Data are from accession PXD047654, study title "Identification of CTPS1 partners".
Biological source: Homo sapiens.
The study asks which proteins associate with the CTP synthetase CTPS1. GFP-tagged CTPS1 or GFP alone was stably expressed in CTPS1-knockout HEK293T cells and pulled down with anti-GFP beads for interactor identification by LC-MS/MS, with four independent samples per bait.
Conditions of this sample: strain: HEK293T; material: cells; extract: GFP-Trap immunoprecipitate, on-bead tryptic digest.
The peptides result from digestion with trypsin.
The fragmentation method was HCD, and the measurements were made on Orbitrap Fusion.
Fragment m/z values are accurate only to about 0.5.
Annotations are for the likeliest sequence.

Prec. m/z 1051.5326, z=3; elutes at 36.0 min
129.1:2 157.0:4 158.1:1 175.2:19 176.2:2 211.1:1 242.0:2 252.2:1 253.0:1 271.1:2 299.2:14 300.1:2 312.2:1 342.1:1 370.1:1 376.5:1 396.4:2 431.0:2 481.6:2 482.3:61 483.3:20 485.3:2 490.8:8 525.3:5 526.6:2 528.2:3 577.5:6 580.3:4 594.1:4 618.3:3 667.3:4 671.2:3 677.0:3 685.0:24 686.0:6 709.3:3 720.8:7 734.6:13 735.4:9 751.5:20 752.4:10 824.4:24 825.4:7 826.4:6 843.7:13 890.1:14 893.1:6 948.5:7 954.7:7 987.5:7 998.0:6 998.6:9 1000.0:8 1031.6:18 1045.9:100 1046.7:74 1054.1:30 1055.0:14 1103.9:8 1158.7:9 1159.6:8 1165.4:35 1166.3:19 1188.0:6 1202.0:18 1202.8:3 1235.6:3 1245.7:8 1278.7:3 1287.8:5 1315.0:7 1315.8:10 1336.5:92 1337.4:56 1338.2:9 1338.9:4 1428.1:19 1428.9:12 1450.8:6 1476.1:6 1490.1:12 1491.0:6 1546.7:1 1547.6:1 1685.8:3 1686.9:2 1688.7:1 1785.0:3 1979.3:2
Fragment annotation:
| m/z | ion |
|---|---|
| 175.2 | y1 +R |
| 312.2 | y2 +H |
| 482.3 | y4 +GL |
| 751.5 | y7 +PGD |
| 1158.7 | y11 |
| 1245.7 | y12 +S |
| 1685.8 | y17 |
| 843.7 | y17++ |
| 1785.0 | y18 +V |
| 893.1 | y18++ |
| 1165.4 | y23++ |
| 1315.0 | y26++ +IAD |
| 1428.1 | y28++ +PE |
| 299.2 | b3 +AAR |
| 396.4 | b4 +P |
| 525.3 | b5 +E |
| 824.4 | b8 +IAD |
| 490.8 | b9++ +R |
| 685.0 | b13++ |
| 734.6 | b14++ +V |
| 954.7 | b19++ |
| 998.0 | b20++ +S |
| 1046.7 | b21++ +P |
| 1103.9 | b22++ +N |
| 1202.0 | b24++ +PV |
| 1278.7 | b26++ +PG |
| 1336.5 | b27++ +D |
| 1490.1 | b30++ +GLH |
| 580.3 | y5-NH3 |
| 1450.8 | b14-NH3 |
| 1045.9 | precursor-H2O+++ |
| 483.3 | y4 M+1 |
| 752.4 | y7 M+1 |
| 825.4 | b8 M+1 |
| 1159.6 | y11 M+1 |
| 1686.9 | y17 M+1 |
Best hit: AARPEIADRATSEVPGSQASPNPVPGDGLHR
ID confidence: 0.99
Mods: none | Molecular formula: C132H214N44O46 | Theoretical neutral mass: 3151.5759 Da | Error: +0.0 ppm | Intensity explained: 66% | Bonds covered: 16 of 30 | Species: Homo sapiens | Measured neutral mass: 3151.576 Da | Residues whose order the peaks leave open: A1-R3, I6-D8, A10-E13, P15-A19, P23-V24, P25-G26, G28-L29